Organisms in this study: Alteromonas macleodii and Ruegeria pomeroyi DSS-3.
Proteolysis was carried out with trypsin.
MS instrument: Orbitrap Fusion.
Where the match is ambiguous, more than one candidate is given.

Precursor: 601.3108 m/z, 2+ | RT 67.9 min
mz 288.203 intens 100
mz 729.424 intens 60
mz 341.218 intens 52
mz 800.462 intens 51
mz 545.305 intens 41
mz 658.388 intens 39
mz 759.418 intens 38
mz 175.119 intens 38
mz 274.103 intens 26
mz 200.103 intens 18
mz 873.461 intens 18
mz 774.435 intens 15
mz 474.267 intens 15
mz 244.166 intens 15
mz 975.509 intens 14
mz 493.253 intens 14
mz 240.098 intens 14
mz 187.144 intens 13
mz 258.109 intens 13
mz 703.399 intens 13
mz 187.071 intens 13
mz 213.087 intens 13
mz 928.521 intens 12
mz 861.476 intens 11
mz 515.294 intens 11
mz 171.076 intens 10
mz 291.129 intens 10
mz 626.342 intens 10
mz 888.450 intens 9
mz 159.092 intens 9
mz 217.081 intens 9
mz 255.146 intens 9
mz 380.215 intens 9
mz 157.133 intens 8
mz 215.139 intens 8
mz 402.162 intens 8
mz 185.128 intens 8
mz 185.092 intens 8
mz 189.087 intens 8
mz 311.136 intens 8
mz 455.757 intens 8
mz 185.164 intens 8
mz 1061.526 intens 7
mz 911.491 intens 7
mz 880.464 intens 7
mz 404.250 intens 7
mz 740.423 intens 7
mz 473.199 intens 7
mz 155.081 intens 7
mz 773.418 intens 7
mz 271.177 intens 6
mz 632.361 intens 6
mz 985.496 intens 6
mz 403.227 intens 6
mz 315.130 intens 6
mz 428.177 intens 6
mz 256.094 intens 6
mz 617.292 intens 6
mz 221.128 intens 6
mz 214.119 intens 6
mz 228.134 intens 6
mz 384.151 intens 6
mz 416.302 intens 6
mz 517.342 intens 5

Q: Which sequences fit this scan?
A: SGEQAALAADLR (almost certain, 99%)

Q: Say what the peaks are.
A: y1 (175.12), y2 (288.20), y3 (403.23), y4 (474.27), y5 (545.31), y6 (658.39), y7 (729.42), y8 (800.46), y9 (928.52), b3 (274.10), b4 (402.16), b5 (473.20), y2-NH3 (271.18), y9-NH3 (911.49), y9-H2O^2 (455.76), b3-H2O (256.09), b4-H2O (384.15), int AL-CO (157.13), int AL (185.13), int GE (187.07), int QA (200.10), int EQ-H2O (240.10), int EQ (258.11), int GEQ (315.13)

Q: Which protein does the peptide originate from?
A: Hydrolase, alpha/beta fold family (SPO1499, Q5LTB5, Ruegeria pomeroyi), residues 74 to 85.